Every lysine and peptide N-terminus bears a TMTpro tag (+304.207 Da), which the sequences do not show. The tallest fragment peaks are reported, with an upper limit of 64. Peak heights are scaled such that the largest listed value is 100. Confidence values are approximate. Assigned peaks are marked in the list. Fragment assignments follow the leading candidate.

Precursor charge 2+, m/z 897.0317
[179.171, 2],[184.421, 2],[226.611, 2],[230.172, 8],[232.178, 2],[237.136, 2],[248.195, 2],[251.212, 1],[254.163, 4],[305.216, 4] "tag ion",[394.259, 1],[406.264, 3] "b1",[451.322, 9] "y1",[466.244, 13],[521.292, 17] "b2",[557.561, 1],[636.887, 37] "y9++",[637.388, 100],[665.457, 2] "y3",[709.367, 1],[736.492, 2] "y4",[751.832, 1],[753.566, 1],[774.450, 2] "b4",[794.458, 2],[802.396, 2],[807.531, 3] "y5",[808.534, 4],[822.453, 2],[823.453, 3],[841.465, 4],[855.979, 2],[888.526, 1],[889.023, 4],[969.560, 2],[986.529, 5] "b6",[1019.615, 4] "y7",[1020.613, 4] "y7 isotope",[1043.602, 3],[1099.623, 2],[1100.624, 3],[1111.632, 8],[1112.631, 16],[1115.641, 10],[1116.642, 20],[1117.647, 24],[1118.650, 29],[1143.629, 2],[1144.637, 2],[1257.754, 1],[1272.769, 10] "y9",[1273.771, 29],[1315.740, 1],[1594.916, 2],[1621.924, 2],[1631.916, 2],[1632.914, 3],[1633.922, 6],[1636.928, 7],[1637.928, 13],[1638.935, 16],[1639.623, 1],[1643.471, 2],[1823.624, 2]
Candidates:
1. TDPRPDAATIK, 99%
Molecular formula: C66[13C]14H135N17[15N]4O24 | Theoretical neutral mass: 1792.0340 Da | Explained intensity: 21% | Bond coverage: 7 of 10 | Protein: Tripeptidyl-peptidase 2 (Tpp2, Q64514) | Protein's organism: Mus musculus | Order not fixed by the main ion series: P3-R4, P5-D6, T9-I10

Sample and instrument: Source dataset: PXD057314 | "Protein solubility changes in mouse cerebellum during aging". Material from Mus musculus was analysed. The sample: run type: fraction series; material: cerebellum; fraction: 64. Digest: trypsin. Run on Orbitrap Exploris 480, fragmented with HCD.